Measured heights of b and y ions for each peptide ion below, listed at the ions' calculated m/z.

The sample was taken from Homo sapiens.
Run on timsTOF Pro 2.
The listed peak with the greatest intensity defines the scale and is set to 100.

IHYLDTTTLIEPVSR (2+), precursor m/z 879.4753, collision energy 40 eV
251.150, 50% = b2
361.219, 61% = y3
414.214, 100% = b3
458.272, 91% = y4
527.298, 35% = b4
587.315, 30% = y5
642.325, 36% = b5
700.399, 44% = y6
743.372, 11% = b6
813.483, 48% = y7
914.531, 11% = y8
1015.578, 21% = y9
1058.552, 9% = b9
1116.626, 25% = y10
1171.636, 10% = b10
1231.653, 44% = y11
1300.678, 27% = b11
1344.737, 18% = y12
1507.800, 53% = y13

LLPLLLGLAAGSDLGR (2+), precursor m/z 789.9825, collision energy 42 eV
324.228, 100% = b3
345.224, 55% = y3
437.312, 31% = b4
460.251, 6% = y4
547.283, 15% = y5
550.396, 30% = b5
604.305, 46% = y6
663.480, 15% = b6
675.342, 75% = y7
720.502, 6% = b7
746.379, 52% = y8
833.586, 14% = b8
859.463, 49% = y9
904.623, 6% = b9
916.485, 29% = y10
975.660, 6% = b10
1029.569, 46% = y11
1032.682, 6% = b11
1142.653, 16% = y12
1255.737, 16% = y13
1352.790, 25% = y14

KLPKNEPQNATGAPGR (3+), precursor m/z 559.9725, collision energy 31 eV
329.193, 42% = y3
372.193, 52% = y8^2+
404.240, 58% = b7^2+
457.252, 66% = y5
468.269, 61% = b8^2+
484.749, 84% = y10^2+
558.299, 67% = y6
611.333, 100% = b11^2+
629.337, 12% = y7
710.420, 13% = b6
718.866, 46% = y14^2+
743.379, 82% = y8
775.408, 95% = y15^2+
968.491, 30% = y10
1211.576, 13% = y12

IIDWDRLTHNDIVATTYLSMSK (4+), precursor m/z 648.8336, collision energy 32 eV
227.175, 41% = b2
234.145, 36% = y2
342.202, 29% = b3
364.686, 49% = y6^2+
365.185, 44% = y3
452.217, 100% = y4
565.301, 48% = y5
632.825, 41% = b10^2+
643.309, 41% = b5
690.339, 92% = b11^2+
728.365, 58% = y6
746.881, 59% = b12^2+
796.415, 9% = b13^2+
799.410, 33% = b6
829.412, 11% = y7
882.457, 47% = b15^2+
912.494, 22% = b7
930.460, 56% = y8
1001.497, 23% = y9
1013.541, 15% = b8
1213.650, 41% = y11
1591.823, 19% = b13

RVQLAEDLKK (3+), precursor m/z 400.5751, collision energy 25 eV
256.177, 14% = b2
275.208, 29% = y2
384.235, 100% = b3
497.319, 28% = b4
503.319, 22% = y4
568.357, 9% = b5
632.361, 39% = y5
812.426, 6% = b7
816.483, 24% = y7

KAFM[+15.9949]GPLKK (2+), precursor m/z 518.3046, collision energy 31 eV
275.208, 89% = y2
485.345, 52% = y4
542.366, 100% = y5
551.265, 39% = b5
689.401, 61% = y6
761.401, 13% = b7
836.470, 57% = y7
889.496, 14% = b8
907.507, 95% = y8